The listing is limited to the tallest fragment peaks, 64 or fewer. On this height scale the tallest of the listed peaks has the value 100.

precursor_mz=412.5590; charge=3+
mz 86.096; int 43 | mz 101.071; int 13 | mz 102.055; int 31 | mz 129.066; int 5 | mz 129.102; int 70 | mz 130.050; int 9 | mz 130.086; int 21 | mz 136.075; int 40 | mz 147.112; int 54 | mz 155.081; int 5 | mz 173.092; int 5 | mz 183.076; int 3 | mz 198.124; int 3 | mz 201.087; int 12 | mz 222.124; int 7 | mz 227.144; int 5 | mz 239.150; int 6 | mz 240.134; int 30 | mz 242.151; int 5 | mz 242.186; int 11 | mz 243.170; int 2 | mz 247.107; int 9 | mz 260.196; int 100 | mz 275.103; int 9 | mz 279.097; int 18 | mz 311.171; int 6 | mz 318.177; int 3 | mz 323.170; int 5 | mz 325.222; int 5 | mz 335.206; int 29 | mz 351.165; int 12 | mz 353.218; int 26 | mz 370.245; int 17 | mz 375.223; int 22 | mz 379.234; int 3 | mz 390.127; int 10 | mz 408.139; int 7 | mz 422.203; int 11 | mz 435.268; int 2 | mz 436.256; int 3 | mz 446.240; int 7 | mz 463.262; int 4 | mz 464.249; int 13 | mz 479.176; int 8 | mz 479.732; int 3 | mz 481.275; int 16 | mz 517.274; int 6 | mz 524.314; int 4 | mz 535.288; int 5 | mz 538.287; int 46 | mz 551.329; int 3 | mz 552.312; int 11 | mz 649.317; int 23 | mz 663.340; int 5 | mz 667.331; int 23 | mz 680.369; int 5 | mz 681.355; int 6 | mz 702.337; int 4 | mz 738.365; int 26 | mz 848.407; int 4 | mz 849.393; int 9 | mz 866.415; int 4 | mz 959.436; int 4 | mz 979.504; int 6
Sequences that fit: {"QKLQAEYDLK": 0.99}
Formula: C55H90N14O18 | Share of listed intensity explained: 81% | Bond coverage: 8 of 9 | Species: Sordaria macrospora | Residues whose order the peaks leave open: Q1-K2
Ion assignments:
147.112	y1
260.196	y2
375.223	y3
538.287	y4
667.331	y5
738.365	y6
866.415	y7
979.504	y8
370.245	b3
129.102	y1-H2O
130.086	y1-NH3
242.186	y2-H2O
243.170	y2-NH3
649.317	y5-H2O
848.407	y7-H2O
849.393	y7-NH3
239.150	b2-H2O
240.134	b2-NH3
353.218	b3-NH3
481.275	b4-NH3
551.329	b5-H2O
552.312	b5-NH3
680.369	b6-H2O
681.355	b6-NH3
959.436	b8-NH3
479.732	b8-H2O^2
101.071	a1
173.092	AE-CO internal
183.076	AE-H2O internal
201.087	AE internal
242.151	LQ internal
279.097	YD internal
390.127	EYD-H2O internal
408.139	EYD internal
479.176	AEYD internal
86.096	imm. L/I
102.055	imm. E
136.075	imm. Y

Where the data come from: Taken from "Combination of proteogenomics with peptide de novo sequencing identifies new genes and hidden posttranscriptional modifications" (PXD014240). The material is from Sordaria macrospora. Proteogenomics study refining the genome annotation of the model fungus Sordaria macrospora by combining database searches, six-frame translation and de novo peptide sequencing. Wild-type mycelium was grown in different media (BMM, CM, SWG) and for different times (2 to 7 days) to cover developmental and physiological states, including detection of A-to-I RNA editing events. Experimental condition: strain: R19027 (wild type); genotype: wild type; genome: PRJNA391581; material: mycelium; time: 7 days; medium: BMM liquid medium; method: trypsin digestion, pH 8. The digestion used trypsin.